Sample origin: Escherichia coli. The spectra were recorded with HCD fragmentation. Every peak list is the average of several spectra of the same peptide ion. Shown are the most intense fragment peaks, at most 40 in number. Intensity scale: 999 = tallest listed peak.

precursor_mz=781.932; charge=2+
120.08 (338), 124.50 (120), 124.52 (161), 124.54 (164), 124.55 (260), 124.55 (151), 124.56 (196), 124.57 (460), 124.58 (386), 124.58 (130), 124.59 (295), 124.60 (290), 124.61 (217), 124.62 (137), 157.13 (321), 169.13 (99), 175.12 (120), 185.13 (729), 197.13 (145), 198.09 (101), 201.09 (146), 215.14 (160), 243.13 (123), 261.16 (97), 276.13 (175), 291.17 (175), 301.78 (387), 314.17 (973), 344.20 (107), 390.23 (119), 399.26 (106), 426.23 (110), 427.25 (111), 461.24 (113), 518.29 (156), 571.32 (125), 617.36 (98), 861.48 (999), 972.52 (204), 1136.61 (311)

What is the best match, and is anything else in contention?
LAEIFQPFVQVSGK
Probability correct: 0.99
Alternative assignments: none

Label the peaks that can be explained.
| m/z | ion |
|---|---|
| 120.08 | imm F |
| 157.13 | a2 |
| 185.13 | b2 |
| 201.09 | int AE |
| 215.14 | int EI-CO |
| 243.13 | int EI |
| 261.16 | int IF |
| 276.13 | int FQ |
| 291.17 | y3 |
| 314.17 | b3 |
| 344.20 | int PFV |
| 390.23 | y4 |
| 399.26 | a4 |
| 427.25 | b4 |
| 461.24 | int AEIF |
| 518.29 | y5 |
| 571.32 | int PFVQV |
| 617.36 | y6 |
| 861.48 | y8 |
| 972.52 | y9-NH3 |
| 1136.61 | y10 |

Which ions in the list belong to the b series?
b2, b3 and b4.

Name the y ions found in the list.
y3, y4, y5, y6, y8 and y10.

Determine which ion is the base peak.
m/z 861.48 is y8: the last 8 residues (PFVQVSGK), charge 1+.

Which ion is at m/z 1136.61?
The peak at m/z 1136.61 is y10: the last 10 residues (FQPFVQVSGK), charge 1+.